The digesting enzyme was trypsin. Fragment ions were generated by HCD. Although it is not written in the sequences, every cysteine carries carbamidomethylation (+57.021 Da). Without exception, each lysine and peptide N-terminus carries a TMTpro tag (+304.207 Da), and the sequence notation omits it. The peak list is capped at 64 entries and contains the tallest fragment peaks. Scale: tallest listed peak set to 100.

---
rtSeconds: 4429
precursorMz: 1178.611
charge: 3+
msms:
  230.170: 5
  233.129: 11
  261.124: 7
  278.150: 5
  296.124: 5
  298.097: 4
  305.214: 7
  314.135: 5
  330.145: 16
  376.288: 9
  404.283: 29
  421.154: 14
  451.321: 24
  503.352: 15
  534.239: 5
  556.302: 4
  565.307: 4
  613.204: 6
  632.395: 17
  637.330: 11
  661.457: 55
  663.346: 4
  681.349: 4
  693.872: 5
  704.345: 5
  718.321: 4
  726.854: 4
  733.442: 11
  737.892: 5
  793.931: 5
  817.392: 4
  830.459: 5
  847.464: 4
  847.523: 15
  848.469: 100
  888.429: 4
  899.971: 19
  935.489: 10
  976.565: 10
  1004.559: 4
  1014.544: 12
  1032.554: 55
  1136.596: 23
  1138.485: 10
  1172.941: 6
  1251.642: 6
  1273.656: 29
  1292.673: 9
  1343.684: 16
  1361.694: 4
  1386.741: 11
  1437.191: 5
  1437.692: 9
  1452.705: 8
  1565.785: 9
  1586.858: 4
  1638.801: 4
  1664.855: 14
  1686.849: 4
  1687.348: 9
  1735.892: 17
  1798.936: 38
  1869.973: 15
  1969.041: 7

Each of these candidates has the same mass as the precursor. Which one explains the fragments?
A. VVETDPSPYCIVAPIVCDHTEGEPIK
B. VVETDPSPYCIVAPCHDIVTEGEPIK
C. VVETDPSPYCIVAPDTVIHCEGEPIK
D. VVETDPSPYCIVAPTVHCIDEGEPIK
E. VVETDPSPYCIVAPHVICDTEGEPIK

Option C: VVETDPSPYCIVAPDTVIHCEGEPIK.

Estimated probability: 0.99
Peak annotations: 848.469: b5, 661.457: y3, 1032.554: b7, 1798.936: y13, 404.283: b1, 1273.656: y8, 451.321: y1, 1136.596: y7, 899.971: y13²⁺, 1735.892: b13, 632.395: b3, 1343.684: y21²⁺, 503.352: b2, 1869.973: y14, 847.523: y5, 421.154: internal PYC, 1664.855: b12, 1014.544: b7-H2O, 733.442: b4, 637.330: y8²⁺, 1386.741: y9, 233.129: internal PY-CO, 976.565: y6, 935.489: y14²⁺, 1292.673: b9, 1437.692: b23²⁺ 13C, 1565.785: b11, 376.288: a1, 1452.705: b10, 261.124: internal PY, 1969.041: y15, 305.214: intact tag, 1251.642: y19²⁺, 1172.941: p-NH3³⁺, 314.135: internal TDP, 693.872: y9²⁺, 534.239: internal PYCI, 793.931: y11²⁺, 830.459: b5-H2O, 296.124: internal TDP-H2O, 1437.191: b23²⁺, 704.345: internal PYCIVA, 1586.858: y11, 298.097: internal HC, 1004.559: a7, 718.321: internal PSPYCI, 663.346: internal PDTVIH